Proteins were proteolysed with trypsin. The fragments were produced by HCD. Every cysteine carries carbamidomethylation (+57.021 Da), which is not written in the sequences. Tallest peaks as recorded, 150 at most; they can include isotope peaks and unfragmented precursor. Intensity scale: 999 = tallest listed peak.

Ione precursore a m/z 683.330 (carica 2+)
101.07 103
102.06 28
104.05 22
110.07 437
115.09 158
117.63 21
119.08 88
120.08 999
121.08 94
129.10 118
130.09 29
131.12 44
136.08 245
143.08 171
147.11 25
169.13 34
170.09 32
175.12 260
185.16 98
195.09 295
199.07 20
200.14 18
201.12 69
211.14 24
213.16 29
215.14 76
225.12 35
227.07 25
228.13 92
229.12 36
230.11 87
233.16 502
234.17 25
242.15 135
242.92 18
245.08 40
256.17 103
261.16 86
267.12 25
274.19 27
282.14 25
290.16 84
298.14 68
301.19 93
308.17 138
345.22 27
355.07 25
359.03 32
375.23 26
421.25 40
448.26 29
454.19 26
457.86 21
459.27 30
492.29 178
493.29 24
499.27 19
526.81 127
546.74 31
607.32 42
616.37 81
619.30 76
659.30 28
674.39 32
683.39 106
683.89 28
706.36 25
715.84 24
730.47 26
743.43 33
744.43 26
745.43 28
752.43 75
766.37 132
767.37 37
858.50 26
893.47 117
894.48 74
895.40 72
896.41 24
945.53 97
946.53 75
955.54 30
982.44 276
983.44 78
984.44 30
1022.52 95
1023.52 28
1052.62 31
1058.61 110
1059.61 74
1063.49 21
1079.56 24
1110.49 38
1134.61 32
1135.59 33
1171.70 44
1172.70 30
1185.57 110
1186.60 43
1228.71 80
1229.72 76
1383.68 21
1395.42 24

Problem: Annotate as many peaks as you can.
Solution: 120.08 [F immonium]; 982.44 [y8]; 175.12 [y1]; 143.08 [b1]; 115.09 [a1]; 766.37 [y6]; 101.07 [Q immonium]; 256.17 [b2]; 121.08 [F immonium isotope]; 983.44 [y8 isotope]; 619.30 [y5]; 1110.49 [y9]; 767.37 [y6 isotope]; 546.74 [y9-H2O 2+]; 459.27 [y4]; 984.44 [y8 2nd isotope]; 102.06 [E immonium]; 345.22 [y3]; 274.19 [y2]

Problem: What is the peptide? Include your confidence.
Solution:
1. [+43.0058]-VLQSEFCNAVR (99%)

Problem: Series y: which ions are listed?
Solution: y1, y2, y3, y4, y5, y6, y8 and y9.